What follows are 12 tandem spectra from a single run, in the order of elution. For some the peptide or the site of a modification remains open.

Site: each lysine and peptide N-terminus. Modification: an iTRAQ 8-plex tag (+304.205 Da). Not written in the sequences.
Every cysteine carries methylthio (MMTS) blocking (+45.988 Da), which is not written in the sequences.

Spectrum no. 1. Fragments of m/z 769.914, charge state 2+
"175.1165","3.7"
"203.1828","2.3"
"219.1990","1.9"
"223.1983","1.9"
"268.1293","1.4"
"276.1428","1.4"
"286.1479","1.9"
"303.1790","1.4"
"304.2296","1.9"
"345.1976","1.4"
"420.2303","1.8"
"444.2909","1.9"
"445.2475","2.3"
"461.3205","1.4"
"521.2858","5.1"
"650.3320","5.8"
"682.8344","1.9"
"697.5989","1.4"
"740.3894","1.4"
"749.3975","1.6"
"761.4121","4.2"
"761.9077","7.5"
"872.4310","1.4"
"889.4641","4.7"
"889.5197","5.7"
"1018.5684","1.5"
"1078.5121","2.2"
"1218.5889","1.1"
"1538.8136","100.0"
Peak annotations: {"y1": 175.12, "y2": 303.18, "y4": 521.29, "y5": 650.33, "y9": 1078.51, "b1": 461.32, "b5": 889.52, "b5^2": 445.25, "b6": 1018.57, "y2-NH3": 286.15, "parent-NH3^2": 761.41, "parent-NH3^2 13C": 761.91}
Peptide call: RLAEDEAFQR, confident
Matched intensity: 25%
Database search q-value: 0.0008
Protein match: Plectin (PLEC, Q15149)
Protein positions: 2005-2014

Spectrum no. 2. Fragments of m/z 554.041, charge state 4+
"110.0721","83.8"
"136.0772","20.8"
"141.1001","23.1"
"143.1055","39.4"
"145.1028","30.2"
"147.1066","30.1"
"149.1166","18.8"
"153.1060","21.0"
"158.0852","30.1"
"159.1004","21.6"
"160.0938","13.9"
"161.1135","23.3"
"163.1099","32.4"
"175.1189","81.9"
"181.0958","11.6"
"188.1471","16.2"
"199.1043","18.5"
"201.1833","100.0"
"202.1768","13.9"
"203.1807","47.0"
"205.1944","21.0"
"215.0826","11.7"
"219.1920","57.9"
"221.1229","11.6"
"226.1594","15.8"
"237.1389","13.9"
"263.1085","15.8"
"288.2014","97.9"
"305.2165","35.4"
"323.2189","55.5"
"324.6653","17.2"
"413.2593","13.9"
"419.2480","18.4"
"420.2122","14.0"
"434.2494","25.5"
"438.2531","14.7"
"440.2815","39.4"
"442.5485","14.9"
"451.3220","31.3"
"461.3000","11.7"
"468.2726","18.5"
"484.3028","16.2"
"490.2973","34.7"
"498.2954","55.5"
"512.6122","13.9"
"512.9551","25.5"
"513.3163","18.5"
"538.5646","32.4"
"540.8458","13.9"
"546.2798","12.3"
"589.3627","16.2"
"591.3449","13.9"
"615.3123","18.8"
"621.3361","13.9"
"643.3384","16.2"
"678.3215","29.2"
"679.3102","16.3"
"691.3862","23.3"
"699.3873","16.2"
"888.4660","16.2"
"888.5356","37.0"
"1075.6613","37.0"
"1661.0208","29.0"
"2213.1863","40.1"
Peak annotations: {"y1": 175.12, "y2": 288.20, "y4": 490.30, "y5": 589.36, "y13^3": 512.61, "b1": 434.25, "b3": 678.32, "b8^3": 442.55, "y4-NH3^2": 237.14, "immonium Y": 136.08}
Peptide call: EEDGRYRDPTTVTTLR, probable
Matched intensity: 20%
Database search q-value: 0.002
Protein match: Serine/threonine-protein phosphatase 2A 55 kDa regulatory subunit B alpha isoform (PPP2R2A, P63151)
Protein positions: 138-153

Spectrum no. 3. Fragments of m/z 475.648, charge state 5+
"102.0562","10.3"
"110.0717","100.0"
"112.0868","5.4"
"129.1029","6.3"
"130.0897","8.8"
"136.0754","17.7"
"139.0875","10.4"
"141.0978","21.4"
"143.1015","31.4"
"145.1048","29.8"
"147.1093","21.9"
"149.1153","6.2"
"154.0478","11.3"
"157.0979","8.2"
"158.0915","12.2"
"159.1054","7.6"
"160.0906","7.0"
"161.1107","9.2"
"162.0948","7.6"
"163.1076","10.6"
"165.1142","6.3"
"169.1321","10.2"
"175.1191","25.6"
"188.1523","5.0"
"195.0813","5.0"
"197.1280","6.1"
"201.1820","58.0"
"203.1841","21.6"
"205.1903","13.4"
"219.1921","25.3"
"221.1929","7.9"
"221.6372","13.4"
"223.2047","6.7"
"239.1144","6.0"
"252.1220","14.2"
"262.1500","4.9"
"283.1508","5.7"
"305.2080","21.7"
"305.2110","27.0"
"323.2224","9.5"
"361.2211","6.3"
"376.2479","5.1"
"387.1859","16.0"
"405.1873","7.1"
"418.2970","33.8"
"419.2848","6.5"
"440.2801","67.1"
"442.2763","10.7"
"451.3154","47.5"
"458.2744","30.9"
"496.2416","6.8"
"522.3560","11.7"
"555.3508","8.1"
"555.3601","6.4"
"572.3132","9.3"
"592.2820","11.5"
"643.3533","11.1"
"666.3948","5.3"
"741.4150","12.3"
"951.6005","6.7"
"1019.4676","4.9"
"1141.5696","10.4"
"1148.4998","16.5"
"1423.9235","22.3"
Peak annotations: {"y1": 451.32, "y2": 522.36, "b1": 418.30, "b2": 555.36, "b4": 741.42, "b6": 1019.47, "b7": 1148.50, "b3-H2O": 666.39, "int(PATHNA)": 592.28, "immonium E": 102.06, "immonium H": 110.07, "intact tag": 305.21}
Peptide call: IHEGCEEPATHNALAK, probable
Matched intensity: 28%
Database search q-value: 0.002
Protein match: Clathrin heavy chain 1 (CLTC, Q00610)
Protein positions: 866-881

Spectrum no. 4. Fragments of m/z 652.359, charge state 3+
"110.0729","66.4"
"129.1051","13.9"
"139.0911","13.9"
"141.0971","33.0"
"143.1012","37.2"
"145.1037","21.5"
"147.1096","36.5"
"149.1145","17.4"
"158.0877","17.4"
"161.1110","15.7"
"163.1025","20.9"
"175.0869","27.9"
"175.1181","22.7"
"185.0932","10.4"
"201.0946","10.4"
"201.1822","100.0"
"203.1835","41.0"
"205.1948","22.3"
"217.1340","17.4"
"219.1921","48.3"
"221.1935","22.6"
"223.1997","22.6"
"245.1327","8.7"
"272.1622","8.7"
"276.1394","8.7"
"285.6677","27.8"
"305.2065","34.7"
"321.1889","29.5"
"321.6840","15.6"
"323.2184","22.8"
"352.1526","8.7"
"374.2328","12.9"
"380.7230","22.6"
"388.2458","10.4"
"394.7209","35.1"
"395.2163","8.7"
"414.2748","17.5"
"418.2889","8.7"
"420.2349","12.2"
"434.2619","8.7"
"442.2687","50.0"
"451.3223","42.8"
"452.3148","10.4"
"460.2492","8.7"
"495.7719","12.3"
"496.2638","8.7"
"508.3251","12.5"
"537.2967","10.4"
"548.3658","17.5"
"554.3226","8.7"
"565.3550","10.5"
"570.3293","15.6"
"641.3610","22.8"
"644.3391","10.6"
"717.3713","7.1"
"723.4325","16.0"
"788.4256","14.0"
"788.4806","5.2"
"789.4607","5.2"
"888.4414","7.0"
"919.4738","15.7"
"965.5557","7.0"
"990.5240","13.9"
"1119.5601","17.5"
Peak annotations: {"y1": 451.32, "y2": 565.36, "y4": 723.43, "y6": 965.56, "b1": 442.27, "b2": 570.33, "b2^2": 285.67, "b3": 641.36, "b3^2": 321.19, "b4": 788.43, "b4^2": 394.72, "b5": 919.47, "b5^2": 460.25, "b6": 990.52, "b7": 1119.56, "a1": 414.27, "int(LAS)": 272.16, "immonium H": 110.07}
Peptide call: HQAFMAELASNK, confident
Matched intensity: 32%
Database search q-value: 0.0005
Protein match: Spectrin beta chain, non-erythrocytic 1 (SPTBN1, Q01082)
Protein positions: 1316-1327

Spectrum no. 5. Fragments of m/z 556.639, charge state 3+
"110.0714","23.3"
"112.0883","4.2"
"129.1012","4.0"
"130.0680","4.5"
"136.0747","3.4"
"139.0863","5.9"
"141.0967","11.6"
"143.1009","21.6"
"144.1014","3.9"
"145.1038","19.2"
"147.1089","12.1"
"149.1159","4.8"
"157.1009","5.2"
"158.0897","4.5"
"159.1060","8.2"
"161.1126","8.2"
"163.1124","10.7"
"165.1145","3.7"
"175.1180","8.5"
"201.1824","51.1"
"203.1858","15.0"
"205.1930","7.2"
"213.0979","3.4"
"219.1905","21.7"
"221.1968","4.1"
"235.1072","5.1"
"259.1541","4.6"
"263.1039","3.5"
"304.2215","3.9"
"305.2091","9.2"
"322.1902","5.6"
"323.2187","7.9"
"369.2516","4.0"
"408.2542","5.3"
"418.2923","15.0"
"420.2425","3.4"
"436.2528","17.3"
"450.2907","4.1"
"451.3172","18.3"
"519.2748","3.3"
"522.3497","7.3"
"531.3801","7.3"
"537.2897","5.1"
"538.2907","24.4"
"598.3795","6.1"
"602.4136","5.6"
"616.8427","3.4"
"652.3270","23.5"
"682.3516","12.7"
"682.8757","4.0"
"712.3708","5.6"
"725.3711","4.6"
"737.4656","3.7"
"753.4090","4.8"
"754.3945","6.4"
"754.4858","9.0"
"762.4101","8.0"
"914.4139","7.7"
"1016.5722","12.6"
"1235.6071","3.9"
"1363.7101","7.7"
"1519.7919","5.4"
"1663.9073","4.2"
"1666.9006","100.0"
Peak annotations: {"y1": 451.32, "y2": 598.38, "y3": 754.49, "y5": 1016.57, "y7^2": 616.84, "b1": 436.25, "b3": 652.33, "b5": 914.41, "y3-NH3": 737.47, "a1": 408.25, "immonium R-NH3": 112.09, "intact tag": 305.21}
Peptide call: MTDFDRFK, confident
Matched intensity: 18%
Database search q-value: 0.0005
Protein match: Large ribosomal subunit protein eL14 (RPL14, P50914)
Protein positions: 104-111

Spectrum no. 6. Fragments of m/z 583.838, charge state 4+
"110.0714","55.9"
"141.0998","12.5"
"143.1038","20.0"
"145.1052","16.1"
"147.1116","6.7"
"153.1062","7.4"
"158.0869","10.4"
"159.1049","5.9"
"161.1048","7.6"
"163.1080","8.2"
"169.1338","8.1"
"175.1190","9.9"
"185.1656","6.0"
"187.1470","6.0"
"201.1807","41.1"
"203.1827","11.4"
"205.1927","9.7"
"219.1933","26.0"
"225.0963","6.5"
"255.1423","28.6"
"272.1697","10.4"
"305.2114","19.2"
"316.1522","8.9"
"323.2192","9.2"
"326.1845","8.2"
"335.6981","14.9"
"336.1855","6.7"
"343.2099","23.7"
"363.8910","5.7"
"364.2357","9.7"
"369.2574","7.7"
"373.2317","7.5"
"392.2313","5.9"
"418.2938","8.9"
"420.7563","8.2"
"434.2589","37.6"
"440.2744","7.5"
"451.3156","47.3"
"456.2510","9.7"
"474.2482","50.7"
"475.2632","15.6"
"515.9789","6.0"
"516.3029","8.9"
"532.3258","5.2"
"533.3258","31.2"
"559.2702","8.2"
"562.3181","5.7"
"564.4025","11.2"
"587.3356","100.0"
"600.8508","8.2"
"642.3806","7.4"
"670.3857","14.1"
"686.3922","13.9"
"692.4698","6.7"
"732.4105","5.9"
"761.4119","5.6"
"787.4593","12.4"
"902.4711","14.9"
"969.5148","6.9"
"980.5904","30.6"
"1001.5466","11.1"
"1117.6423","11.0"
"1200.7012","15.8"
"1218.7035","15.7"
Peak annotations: {"y1": 175.12, "y2": 272.17, "y3": 343.21, "y4": 474.25, "y5": 587.34, "y6": 686.39, "y7": 787.46, "y8": 902.47, "y9": 1001.55, "b1^2": 369.26, "b3": 980.59, "b4": 1117.64, "b5": 1218.70, "y2-NH3": 255.14, "y3-NH3": 326.18, "b5-H2O": 1200.70, "b5-H2O^2": 600.85, "int(VDT)": 316.15, "immonium H": 110.07, "intact tag": 305.21}
Peptide call: KQDHTIVDTVLMAPR, confident
Matched intensity: 46%
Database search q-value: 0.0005
Protein match: Integrin beta-4 (ITGB4, P16144)
Protein positions: 878-892

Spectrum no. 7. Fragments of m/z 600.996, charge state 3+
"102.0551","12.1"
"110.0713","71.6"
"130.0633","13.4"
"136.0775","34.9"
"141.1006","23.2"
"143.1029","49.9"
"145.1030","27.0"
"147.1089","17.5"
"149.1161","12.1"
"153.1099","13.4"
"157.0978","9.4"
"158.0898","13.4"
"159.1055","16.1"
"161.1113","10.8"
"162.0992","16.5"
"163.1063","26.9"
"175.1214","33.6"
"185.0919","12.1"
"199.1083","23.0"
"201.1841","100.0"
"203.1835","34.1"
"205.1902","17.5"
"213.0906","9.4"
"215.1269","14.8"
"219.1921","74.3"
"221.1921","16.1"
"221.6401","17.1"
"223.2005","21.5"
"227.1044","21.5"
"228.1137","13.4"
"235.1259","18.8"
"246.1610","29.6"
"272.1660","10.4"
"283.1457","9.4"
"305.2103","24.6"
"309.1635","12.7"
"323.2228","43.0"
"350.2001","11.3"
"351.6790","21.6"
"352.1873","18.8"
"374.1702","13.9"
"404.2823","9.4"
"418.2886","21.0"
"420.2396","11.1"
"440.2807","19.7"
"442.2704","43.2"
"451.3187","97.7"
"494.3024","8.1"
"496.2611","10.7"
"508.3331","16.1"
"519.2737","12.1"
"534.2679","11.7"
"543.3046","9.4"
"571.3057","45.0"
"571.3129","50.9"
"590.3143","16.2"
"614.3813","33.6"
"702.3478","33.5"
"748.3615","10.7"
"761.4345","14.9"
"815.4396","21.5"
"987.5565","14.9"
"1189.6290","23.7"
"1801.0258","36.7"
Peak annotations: {"y1": 175.12, "b1": 442.27, "b1^2": 221.64, "b2": 571.31, "b3": 702.35, "b3^2": 351.68, "b4": 815.44, "y1-NH3": 158.09, "immonium E": 102.06, "immonium H": 110.07, "intact tag": 305.21}
Peptide call: HEMLREELRQR, probable
Matched intensity: 22%
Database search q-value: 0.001
Protein match: Pericentriolar material 1 protein (PCM1, Q15154)
Protein positions: 829-839

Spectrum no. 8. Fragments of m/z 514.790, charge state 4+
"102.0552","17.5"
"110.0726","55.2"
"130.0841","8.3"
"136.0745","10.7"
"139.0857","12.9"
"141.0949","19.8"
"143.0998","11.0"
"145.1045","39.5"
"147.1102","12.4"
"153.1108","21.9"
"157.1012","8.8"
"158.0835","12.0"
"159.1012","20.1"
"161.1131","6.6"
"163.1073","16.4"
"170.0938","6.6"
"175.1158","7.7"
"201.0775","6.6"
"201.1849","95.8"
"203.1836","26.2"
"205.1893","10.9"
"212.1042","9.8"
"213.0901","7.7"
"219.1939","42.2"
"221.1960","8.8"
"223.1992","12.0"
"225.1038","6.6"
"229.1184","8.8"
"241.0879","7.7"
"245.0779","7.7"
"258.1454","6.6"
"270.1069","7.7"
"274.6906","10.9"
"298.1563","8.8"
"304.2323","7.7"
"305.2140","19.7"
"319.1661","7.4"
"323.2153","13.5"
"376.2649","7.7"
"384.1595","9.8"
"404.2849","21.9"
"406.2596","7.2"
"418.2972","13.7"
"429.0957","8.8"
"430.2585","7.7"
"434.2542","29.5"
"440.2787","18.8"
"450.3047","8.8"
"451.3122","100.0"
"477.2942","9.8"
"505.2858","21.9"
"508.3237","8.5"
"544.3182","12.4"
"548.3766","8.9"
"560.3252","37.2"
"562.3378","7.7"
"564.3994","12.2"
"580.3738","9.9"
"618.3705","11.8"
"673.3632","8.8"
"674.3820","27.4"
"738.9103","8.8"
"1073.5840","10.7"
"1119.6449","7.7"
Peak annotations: {"b1": 404.28, "b7": 1119.64, "b7^2": 560.33, "b9^2": 674.38, "b10^2": 738.91, "immonium E": 102.06, "intact tag": 305.21}
Peptide call: VSRLETELDEEK, probable
Matched intensity: 13%
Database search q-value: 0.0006
Protein match: Cingulin (CGN, Q9P2M7)
Protein positions: 971-982

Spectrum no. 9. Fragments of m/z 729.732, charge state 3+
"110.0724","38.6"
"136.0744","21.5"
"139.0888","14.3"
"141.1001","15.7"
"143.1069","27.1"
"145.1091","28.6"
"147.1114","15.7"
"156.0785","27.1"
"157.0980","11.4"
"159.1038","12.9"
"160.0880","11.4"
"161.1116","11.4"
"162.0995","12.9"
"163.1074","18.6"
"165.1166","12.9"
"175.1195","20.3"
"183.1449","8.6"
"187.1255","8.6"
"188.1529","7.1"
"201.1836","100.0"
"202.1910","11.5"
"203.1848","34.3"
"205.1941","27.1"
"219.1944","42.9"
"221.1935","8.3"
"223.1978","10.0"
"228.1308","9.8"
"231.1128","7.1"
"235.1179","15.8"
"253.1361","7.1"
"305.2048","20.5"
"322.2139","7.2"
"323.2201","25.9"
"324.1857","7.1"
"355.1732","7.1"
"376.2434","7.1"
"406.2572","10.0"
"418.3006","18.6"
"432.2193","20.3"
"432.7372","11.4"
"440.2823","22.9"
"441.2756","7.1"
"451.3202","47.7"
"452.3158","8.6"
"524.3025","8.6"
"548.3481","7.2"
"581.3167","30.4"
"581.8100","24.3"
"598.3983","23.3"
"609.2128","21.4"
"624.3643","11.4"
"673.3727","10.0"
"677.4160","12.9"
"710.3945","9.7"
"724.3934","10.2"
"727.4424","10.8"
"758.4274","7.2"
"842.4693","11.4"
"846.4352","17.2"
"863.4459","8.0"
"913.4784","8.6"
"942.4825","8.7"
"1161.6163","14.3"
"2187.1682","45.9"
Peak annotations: {"y1": 451.32, "y2": 598.40, "y3": 727.44, "y4": 842.47, "y5": 913.48, "b1": 406.26, "b5": 863.45, "b8": 1161.62, "b8^2": 581.32, "b10^2": 673.37, "y3-NH3": 710.39, "b5-NH3": 846.44}
Peptide call: TGREDIANLADEFK, confident
Matched intensity: 18%
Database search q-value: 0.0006
Protein match: Aconitate hydratase, mitochondrial (ACO2, Q99798)
Protein positions: 310-323

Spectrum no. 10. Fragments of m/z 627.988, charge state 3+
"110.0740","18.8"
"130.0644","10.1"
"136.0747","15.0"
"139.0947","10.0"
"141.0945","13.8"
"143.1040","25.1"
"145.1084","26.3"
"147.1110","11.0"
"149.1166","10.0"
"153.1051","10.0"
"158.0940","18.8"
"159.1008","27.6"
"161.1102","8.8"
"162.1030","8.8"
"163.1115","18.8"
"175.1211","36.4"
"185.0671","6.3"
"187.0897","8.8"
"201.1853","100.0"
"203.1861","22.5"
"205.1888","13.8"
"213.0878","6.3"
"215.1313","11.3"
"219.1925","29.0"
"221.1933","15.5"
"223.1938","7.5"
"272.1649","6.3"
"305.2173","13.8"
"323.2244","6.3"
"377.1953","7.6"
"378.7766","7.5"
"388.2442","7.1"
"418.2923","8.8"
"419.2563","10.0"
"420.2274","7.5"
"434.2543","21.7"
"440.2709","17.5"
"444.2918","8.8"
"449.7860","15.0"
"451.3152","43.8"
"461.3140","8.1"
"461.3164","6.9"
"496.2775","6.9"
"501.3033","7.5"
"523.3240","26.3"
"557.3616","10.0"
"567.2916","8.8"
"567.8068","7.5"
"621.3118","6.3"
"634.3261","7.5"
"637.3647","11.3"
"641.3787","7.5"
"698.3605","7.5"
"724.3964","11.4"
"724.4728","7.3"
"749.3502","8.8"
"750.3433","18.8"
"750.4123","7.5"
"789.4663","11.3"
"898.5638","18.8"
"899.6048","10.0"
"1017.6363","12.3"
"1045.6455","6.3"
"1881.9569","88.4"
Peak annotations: {"y3": 377.20, "y5": 621.31, "y9^2": 567.29, "b1": 434.25, "b3": 634.33, "b4": 749.35}
Peptide call: EAEDNIREMLMAR, probable
Matched intensity: 6%
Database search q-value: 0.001
Protein match: Prefoldin subunit 1 (PFDN1, O60925)
Protein positions: 107-119

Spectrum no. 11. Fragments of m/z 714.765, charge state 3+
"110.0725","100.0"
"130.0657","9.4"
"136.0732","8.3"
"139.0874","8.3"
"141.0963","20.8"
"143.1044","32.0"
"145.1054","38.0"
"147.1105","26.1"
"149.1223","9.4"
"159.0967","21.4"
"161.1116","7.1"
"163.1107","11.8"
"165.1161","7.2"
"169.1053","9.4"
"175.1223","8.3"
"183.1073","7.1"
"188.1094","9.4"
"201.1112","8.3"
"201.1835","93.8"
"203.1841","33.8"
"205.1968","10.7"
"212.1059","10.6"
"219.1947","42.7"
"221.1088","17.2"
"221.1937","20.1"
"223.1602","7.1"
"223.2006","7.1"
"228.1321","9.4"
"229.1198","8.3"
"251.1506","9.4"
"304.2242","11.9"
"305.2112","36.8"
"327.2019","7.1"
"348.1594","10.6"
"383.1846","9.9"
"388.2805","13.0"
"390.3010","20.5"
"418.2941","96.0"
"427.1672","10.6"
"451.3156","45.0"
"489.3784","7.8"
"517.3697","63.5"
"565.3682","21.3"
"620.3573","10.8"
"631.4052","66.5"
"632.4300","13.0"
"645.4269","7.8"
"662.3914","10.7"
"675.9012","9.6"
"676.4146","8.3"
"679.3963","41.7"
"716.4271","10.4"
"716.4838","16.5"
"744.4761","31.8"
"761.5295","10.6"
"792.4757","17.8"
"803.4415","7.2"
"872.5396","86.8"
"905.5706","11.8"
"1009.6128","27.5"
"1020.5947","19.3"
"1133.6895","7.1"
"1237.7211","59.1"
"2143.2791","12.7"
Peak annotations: {"y1": 451.32, "y2": 565.37, "y3": 679.40, "y4": 792.48, "y5": 905.57, "y6": 1020.59, "y7": 1133.69, "b1": 418.29, "b2": 517.37, "b3": 631.41, "b5": 872.54, "b6": 1009.61, "b8": 1237.72, "b9^2": 675.90, "a1": 390.30, "a2": 489.38, "int(NL)": 228.13, "int(HL)": 251.15, "int(VNL)": 327.20, "immonium H": 110.07, "intact tag": 305.21}
Peptide call: LVNLQHLDLLNNK, confident
Matched intensity: 53%
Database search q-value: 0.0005
Protein match: Leucine-rich repeat-containing protein 59 (LRRC59, Q96AG4)
Protein positions: 84-96

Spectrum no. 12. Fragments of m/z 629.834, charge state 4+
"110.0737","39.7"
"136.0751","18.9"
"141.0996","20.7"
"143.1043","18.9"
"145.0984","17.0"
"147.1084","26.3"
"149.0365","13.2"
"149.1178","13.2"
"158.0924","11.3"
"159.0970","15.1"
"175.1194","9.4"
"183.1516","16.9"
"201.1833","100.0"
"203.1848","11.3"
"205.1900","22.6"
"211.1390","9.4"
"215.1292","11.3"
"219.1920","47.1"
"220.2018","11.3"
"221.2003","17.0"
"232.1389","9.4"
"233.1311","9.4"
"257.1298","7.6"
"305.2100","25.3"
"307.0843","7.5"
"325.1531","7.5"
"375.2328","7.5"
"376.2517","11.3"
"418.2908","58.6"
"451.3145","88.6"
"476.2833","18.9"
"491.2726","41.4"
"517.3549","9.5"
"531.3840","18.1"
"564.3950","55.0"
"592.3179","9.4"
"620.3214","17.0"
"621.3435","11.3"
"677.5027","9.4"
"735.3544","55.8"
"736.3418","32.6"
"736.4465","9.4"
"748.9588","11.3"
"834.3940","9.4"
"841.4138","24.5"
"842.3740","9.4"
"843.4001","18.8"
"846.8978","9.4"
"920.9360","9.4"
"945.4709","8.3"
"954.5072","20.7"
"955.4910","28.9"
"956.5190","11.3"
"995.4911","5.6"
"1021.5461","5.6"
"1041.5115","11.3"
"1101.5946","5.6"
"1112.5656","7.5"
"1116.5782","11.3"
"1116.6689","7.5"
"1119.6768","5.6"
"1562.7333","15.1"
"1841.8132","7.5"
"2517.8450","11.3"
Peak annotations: {"y1": 451.31, "y2": 564.40, "b1": 376.25, "b2": 491.27, "b3": 620.32, "b4": 735.35, "b6": 945.47, "b12^2": 846.90, "a3": 592.32, "immonium H": 110.07, "intact tag": 305.21}
Peptide call: ADEDPIMGFHQM(ox)FLLK, possible; else ADEDPIM(ox)GFHQMFLLK, unlikely
The peaks do not settle the modification site.
Protein match: Nuclear transport factor 2 (NUTF2, P61970)
Protein positions: 91-106

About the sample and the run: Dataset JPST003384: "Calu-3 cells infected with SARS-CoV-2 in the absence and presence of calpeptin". Sample organism: Homo sapiens. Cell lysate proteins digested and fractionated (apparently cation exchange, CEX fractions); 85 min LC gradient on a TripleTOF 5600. Recorded for this sample: strain: Calu-3; material: cells. enzyme=trypsin. The experiment used TripleTOF 5600 as its mass spectrometer.